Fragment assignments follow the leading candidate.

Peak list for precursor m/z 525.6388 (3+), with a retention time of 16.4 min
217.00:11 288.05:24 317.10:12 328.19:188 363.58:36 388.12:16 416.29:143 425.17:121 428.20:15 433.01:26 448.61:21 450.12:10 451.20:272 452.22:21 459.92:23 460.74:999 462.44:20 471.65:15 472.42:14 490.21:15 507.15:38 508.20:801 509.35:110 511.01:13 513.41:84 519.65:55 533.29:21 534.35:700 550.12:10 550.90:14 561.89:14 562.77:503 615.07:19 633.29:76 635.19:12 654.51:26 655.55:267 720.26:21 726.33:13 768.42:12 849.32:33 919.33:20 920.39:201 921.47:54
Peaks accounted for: [(328.19, "y3^2"), (363.58, "y4^2"), (416.29, "b5-H2O^2"), (425.17, "b5^2"), (433.01, "b1"), (451.20, "y1"), (452.22, "y1 13C"), (460.74, "b6^2"), (508.20, "y2"), (509.35, "y2 13C"), (534.35, "b7^2"), (562.77, "b8^2"), (633.29, "b3"), (720.26, "b4"), (726.33, "y4"), (849.32, "b5"), (920.39, "b6"), (921.47, "b6 13C")]
Possible identities: {"[iTRAQ8plex]-QSISEAFGK[iTRAQ8plex]": "99%"}
Share of listed intensity explained: 84%
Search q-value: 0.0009
Protein: Heat shock protein homolog SSE1 (SSE1, P32589)
Location: 352-360
Protein's organism: Saccharomyces cerevisiae
Residues the ladder does not order: S2-I3

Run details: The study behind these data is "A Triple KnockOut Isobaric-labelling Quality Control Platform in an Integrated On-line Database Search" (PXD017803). This sample is of Saccharomyces cerevisiae origin. Proteins were proteolysed with trypsin. Fragmentation was done with CID. Fragments were measured at unit resolution, so match them within 0.5 m/z.